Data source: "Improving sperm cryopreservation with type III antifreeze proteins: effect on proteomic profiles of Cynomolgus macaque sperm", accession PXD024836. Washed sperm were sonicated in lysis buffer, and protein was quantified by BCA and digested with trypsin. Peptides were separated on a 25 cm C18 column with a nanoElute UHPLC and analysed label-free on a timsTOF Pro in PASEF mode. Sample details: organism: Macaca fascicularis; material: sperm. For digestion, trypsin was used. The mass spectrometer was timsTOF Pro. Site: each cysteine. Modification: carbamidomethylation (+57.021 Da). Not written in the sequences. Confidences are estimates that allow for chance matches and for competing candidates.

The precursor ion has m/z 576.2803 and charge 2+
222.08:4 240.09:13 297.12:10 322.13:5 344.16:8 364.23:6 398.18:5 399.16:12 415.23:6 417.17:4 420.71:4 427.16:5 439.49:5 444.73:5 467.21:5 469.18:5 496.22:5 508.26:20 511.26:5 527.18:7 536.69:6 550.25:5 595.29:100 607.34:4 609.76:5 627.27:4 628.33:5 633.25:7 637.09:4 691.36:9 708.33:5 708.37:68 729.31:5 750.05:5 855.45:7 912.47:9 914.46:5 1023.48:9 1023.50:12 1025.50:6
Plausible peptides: {"(-18.01)-EQGFLSFWR": "70%"}
Measured neutral mass: 1150.546 Da
Peak labels: b2-H2O (222.08); b2 (240.09); b3 (297.12); y2-NH3 (344.16); b4-NH3 (427.16); y3 (508.26); y4 (595.29); b6-NH3 (627.27); y5 (708.37); y6 (855.45); y7 (912.47); y8-NH3 (1023.50)